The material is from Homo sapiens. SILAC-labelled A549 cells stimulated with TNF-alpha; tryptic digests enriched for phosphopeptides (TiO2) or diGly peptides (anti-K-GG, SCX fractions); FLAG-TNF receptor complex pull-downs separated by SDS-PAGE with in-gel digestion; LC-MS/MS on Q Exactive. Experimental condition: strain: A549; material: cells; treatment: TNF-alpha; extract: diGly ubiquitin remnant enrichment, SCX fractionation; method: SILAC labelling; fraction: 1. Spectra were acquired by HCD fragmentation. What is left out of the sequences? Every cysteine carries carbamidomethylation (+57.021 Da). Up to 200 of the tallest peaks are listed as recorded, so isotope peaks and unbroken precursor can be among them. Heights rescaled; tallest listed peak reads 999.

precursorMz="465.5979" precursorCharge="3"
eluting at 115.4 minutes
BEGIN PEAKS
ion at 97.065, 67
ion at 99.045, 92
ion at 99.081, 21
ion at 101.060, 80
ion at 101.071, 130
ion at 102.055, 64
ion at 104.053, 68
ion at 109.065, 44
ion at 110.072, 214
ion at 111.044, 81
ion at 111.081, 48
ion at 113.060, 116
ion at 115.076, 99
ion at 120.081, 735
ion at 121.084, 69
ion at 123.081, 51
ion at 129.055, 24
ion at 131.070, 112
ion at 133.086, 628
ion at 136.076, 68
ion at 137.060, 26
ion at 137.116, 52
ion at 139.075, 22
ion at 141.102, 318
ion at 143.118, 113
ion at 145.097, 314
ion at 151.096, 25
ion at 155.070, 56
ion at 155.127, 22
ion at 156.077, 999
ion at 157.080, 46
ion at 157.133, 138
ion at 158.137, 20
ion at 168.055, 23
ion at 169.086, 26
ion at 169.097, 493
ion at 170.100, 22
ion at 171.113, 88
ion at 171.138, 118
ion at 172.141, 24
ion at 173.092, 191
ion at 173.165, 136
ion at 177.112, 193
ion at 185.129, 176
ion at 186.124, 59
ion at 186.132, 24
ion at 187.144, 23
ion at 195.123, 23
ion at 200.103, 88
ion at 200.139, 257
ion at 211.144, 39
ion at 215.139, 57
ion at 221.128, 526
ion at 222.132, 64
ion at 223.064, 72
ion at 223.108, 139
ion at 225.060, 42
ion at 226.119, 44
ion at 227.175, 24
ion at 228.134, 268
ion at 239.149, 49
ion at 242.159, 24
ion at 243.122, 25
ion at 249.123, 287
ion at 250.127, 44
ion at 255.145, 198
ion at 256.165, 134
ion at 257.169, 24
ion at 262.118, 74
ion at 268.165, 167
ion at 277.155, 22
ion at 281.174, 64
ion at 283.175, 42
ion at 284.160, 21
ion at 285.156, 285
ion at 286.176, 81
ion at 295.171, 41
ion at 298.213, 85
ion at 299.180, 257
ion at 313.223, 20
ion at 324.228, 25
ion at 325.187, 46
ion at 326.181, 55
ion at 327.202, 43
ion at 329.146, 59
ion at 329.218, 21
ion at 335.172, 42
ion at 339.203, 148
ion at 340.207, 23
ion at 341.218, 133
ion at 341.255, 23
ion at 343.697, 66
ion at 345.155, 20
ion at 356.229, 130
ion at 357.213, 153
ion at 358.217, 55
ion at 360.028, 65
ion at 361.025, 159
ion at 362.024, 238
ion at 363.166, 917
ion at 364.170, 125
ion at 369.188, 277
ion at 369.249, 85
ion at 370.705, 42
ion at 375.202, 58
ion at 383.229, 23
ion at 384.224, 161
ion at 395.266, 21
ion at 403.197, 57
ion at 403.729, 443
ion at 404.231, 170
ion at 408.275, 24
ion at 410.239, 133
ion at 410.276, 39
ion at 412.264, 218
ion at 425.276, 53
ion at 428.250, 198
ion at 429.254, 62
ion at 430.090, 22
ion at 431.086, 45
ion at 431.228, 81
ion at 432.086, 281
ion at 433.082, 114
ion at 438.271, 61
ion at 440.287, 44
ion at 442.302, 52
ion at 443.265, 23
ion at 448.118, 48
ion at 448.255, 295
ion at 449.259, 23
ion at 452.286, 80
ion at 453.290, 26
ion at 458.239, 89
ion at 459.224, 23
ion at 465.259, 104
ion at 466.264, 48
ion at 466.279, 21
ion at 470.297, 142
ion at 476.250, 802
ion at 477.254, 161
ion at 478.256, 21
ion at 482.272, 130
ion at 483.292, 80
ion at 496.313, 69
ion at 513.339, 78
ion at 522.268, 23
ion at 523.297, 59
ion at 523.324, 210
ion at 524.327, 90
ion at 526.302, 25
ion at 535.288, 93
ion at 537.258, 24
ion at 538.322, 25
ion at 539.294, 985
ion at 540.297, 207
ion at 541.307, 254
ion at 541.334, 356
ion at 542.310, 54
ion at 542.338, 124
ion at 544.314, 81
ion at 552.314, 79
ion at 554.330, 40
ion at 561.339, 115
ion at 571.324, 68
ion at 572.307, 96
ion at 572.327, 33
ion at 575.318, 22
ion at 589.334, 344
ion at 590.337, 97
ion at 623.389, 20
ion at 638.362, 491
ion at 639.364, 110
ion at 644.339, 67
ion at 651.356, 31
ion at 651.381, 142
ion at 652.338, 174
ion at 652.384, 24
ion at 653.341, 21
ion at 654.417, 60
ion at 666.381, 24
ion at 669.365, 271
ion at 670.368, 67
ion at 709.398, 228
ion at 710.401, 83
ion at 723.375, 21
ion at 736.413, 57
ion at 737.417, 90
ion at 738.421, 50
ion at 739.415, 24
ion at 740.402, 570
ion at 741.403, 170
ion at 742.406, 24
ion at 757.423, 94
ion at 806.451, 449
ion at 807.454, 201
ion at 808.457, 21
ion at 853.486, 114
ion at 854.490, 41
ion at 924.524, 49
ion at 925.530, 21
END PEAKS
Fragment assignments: 110.072 is immonium H, 120.081 is immonium F, 121.084 is immonium F 13C, 141.102 is internal PA-28, 143.118 is internal AV-28, 156.077 is y1, 157.080 is y1 13C, 169.097 is internal PA, 170.100 is internal PA 13C, 171.113 is internal AV, 200.139 is internal NL-28, 211.144 is internal IP, 221.128 is a2, 222.132 is a2 13C, 227.175 is internal LI, 228.134 is internal NL, 249.123 is b2, 250.127 is b2 13C, 255.145 is y2, 262.118 is internal FN, 268.165 is internal PAV, 285.156 is internal GLN, 324.228 is internal LIP, 325.187 is internal PAVG, 327.202 is internal LNV, 335.172 is a3, 341.218 is internal NLI, 345.155 is b3-18, 363.166 is b3, 364.170 is b3 13C, 369.188 is y3, 375.202 is internal FNL, 384.224 is internal VGLN, 395.266 is internal LIPA, 403.729 is y8^2+, 404.231 is y8^2+ 13C, 438.271 is internal NLIP, 448.255 is a4, 449.259 is a4 13C, 458.239 is b4-18, 459.224 is b4-17, 476.250 is b4, 477.254 is b4 13C, 478.256 is b4 13C2, 482.272 is y4, 522.268 is y5-17, 539.294 is y5, 540.297 is y5 13C, 552.314 is internal PAVGLN, 561.339 is a5, 571.324 is b5-18, 572.307 is b5-17, 572.327 is b5-18 13C, 589.334 is b5, 590.337 is b5 13C, 638.362 is y6, 639.364 is y6 13C, 669.365 is b6-17, 670.368 is b6-17 13C, 709.398 is y7, 710.401 is y7 13C, 739.415 is b7-18, 740.402 is b7-17, 741.403 is b7-17 13C, 742.406 is b7-17 13C2, 757.423 is b7, 806.451 is y8, 807.454 is y8 13C, 808.457 is y8 13C2
Call: TFNLIPAVGLNVH, probability 99%
Modifications: none
Mass error: +0.1 ppm
Explained intensity: 57%
Bonds covered: 11 of 12
Taxon: Homo sapiens
Neutral mass: 1393.772 Da
Order taken from the database: T1-F2